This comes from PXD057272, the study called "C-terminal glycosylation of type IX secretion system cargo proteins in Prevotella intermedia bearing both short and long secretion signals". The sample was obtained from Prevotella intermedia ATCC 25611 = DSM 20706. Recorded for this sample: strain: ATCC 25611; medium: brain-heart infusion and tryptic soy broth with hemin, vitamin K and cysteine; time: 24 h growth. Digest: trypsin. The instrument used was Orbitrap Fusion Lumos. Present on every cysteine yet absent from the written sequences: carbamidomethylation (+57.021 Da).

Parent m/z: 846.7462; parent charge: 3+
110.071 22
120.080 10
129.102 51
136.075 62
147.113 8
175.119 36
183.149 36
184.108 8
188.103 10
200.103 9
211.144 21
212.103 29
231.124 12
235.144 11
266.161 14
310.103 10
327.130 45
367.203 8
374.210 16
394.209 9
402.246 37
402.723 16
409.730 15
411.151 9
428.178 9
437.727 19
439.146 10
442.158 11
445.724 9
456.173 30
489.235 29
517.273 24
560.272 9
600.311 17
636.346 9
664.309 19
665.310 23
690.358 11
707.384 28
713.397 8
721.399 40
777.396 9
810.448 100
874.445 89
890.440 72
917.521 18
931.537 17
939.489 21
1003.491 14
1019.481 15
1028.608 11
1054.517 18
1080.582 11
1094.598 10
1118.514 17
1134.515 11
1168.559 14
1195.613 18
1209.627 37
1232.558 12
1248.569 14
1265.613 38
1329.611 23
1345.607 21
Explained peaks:
810.448,y7-CH4SO+
874.445,y7+
136.075,Imm-Y
327.130,internal-PND
1265.613,y11-CH4SO+
402.246,y3+
1209.627,b10+
175.119,y1+
456.173,internal-D(me)PND
707.384,b6+
517.273,y4+
665.310,y11++
1329.611,y11+
110.071,Imm-H
939.489,y8-CH4SO+
664.309,y5+
437.727,y7++
917.521,b8+
1054.517,y9-CH4SO+
1118.514,y9+
600.311,y5-CH4SO+
374.210,internal-PIY
402.723,b7++
1168.559,y10-CH4SO+
266.161,b2+
1003.491,y8+
1232.558,y10+
1080.582,b9+
690.358,b6-NH3+
636.346,b5+
777.396,y6+
394.209,b7-NH3++
713.397,y6-CH4SO+
Candidate: KHEIQAPIYD(me)PNDEPLM(ox)DNIR
Assignment confidence: 0.65
Observed mass: 2537.217 Da